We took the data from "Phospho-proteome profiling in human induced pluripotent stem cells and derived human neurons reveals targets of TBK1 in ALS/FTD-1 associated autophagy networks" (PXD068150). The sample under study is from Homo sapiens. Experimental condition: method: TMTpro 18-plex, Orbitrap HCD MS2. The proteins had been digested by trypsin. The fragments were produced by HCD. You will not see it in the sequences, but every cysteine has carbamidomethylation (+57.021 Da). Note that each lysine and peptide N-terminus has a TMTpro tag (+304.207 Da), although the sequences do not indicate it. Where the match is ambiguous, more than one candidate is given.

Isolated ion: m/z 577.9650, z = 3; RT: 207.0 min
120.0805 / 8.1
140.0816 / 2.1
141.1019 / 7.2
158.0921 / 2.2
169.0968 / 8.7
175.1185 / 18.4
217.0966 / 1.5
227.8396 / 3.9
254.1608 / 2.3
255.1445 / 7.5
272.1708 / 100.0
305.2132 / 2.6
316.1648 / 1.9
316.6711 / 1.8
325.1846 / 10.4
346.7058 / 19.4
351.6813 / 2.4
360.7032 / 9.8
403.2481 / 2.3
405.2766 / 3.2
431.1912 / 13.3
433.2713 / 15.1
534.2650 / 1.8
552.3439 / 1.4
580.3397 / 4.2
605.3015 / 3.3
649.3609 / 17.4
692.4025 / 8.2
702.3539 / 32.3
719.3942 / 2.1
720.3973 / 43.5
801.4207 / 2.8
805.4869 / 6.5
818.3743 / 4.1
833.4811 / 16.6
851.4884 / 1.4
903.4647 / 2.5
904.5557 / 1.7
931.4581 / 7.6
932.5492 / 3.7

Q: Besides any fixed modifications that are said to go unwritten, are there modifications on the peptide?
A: Yes, phosphorylation on S3.

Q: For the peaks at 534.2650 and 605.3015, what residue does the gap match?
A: They sit 71.0365 apart, and that matches alanine (A) (residue mass 71.0371).

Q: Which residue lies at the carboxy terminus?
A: Arginine, i.e. R.

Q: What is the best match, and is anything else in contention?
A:
* QFS[Phospho]ALVPAFDPR, probability 99%

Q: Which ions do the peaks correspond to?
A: 120.0805 [F immonium], 141.1019 [internal PA-CO], 158.0921 [y1-NH3], 169.0968 [internal PA], 175.1185 [y1], 254.1608 [y2-H2O], 255.1445 [y2-NH3], 272.1708 [y2], 305.2132 [tag ion], 316.1648 [internal PAF], 351.6813 [y6^2+], 405.2766 [a1], 431.1912 [internal PAFD], 433.2713 [b1], 534.2650 [y4], 552.3439 [a2], 580.3397 [b2], 605.3015 [y5], 649.3609 [b3-H3PO4], 702.3539 [y6], 720.3973 [b4-H3PO4], 801.4207 [y7], 818.3743 [b4], 833.4811 [b5-H3PO4], 903.4647 [a5], 931.4581 [b5], 932.5492 [b6-H3PO4]

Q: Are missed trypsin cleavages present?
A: None were missed.

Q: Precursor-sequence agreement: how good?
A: Compared with the calculated m/z (577.9645), the error amounts to +0.8 ppm.

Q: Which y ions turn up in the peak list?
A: y1, y2, y4, y5, y6 and y7.